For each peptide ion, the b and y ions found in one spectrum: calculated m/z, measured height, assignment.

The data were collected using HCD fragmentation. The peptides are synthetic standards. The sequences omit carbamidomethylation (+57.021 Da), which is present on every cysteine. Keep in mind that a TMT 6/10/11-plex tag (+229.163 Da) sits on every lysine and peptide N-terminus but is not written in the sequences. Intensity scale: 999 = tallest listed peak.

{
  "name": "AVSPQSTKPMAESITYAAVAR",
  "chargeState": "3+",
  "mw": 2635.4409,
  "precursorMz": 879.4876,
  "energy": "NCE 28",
  "data": {"175.119": [150, "y1"], "246.156": [20, "y2"], "301.207": [170, "b1"], "400.276": [190, "b2"], "416.262": [30, "y4"], "487.299": [220, "y5"], "629.382": [999, "b8++"], "650.362": [40, "y6"], "677.908": [30, "b9++"], "712.419": [30, "b5"], "743.429": [100, "b10++"], "751.410": [60, "y7"], "778.947": [130, "b11++"], "799.451": [40, "b6"], "843.468": [200, "b12++"], "864.494": [40, "y8"], "868.982": [90, "y14++"], "919.506": [70, "y15++"], "943.526": [60, "b14++"], "951.526": [90, "y9"], "963.022": [40, "y16++"], "994.050": [30, "b15++"], "1075.582": [180, "b16++"], "1080.568": [40, "y10"], "1111.101": [70, "b17++"], "1119.094": [160, "y19++"], "1146.619": [70, "b18++"], "1151.605": [50, "y11"], "1168.628": [140, "y20++"], "1196.153": [40, "b19++"], "1231.672": [30, "b20++"], "1379.699": [270, "y13"]}
}

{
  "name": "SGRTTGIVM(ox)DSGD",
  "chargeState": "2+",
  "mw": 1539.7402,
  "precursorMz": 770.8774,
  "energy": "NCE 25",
  "data": {"134.045": [10, "y1"], "191.066": [20, "y2"], "278.098": [30, "y3"], "317.202": [30, "b1"], "393.125": [20, "y4"], "451.766": [40, "b7++"], "501.301": [80, "b8++"], "530.325": [20, "b3"], "540.161": [70, "y5"], "574.818": [110, "b9++"], "631.372": [10, "b4"], "632.332": [999, "b10++"], "639.229": [50, "y6"], "675.848": [190, "b11++"], "704.359": [190, "b12++"], "732.420": [20, "b5"], "902.526": [50, "b7"], "1001.594": [60, "b8"]}
}

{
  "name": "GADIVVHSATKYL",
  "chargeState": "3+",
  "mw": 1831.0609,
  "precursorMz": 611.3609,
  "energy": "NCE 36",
  "data": {"287.192": [10, "b1"], "358.229": [20, "b2"], "461.271": [260, "b7++"], "473.256": [559, "b3"], "504.787": [190, "b8++"], "524.803": [280, "y7++"], "540.306": [40, "b9++"], "574.337": [30, "y8++"], "586.340": [749, "b4"], "590.830": [30, "b10++"], "652.423": [140, "y3"], "680.414": [10, "y10++"], "685.408": [999, "b5"], "753.471": [250, "y4"], "784.477": [779, "b6"], "824.508": [290, "y5"], "911.540": [569, "y6"], "921.536": [30, "b7"], "1048.599": [150, "y7"], "1147.667": [30, "y8"]}
}

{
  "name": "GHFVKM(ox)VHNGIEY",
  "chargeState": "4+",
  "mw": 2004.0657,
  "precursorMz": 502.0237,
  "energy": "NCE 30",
  "data": {"182.081": [569, "y1"], "212.629": [20, "b2++"], "286.163": [30, "b3++"], "311.124": [20, "y2"], "335.697": [10, "b4++"], "343.220": [20, "b5+++"], "392.232": [20, "b6+++"], "424.251": [110, "b2"], "425.255": [40, "b7+++"], "470.941": [120, "b8+++"], "508.955": [270, "b9+++"], "514.326": [40, "b5++"], "527.962": [999, "b10+++"], "565.657": [370, "b11+++"], "587.844": [70, "b6++"], "608.671": [509, "b12+++"], "637.378": [100, "b7++"], "670.387": [20, "b4"], "705.908": [50, "b8++"], "791.440": [20, "b10++"]}
}